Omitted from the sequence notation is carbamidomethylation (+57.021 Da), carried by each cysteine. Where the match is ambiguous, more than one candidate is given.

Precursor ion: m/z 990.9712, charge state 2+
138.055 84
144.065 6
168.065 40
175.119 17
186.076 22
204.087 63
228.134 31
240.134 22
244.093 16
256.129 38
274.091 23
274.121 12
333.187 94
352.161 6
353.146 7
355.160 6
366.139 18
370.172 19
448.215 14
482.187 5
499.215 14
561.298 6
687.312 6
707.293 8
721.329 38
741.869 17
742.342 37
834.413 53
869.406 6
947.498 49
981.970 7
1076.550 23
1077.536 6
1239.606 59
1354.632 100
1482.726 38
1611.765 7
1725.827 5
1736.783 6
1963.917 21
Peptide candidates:
1. (fo)-NLNEKDYELLCLDGTR [leaning, 65%]
Matched peaks:
138.055 84 ?
144.065 6 ?
168.065 40 ?
175.119 17 y1+
186.076 22 ?
204.087 63 ?
228.134 31 a2+
240.134 22 ?
244.093 16 NE internal
256.129 38 b2+
274.091 23 ?
274.121 12 LC internal
333.187 94 y3+
352.161 6 b3-H2O+
353.146 7 b3-NH3+
355.160 6 ?
366.139 18 ?
370.172 19 b3+
448.215 14 y4+
482.187 5 b4-NH3+
499.215 14 b4+
561.298 6 y5+
687.312 6 ?
707.293 8 ?
721.329 38 y6+
741.869 17 y12++
742.342 37 b6+
834.413 53 y7+
869.406 6 ?
947.498 49 y8+
981.970 7 p-H2O++
1076.550 23 y9+
1077.536 6 ?
1239.606 59 y10+
1354.632 100 y11+
1482.726 38 y12+
1611.765 7 y13+
1725.827 5 y14+
1736.783 6 ?
1963.917 21 ?

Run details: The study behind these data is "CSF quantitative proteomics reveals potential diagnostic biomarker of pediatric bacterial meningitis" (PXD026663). Source organism: Homo sapiens. Proteins were subjected to digestion with trypsin. The data come from Q Exactive. Multiply charged fragments may be listed at their singly charged m/z, since the data were charge-deconvoluted.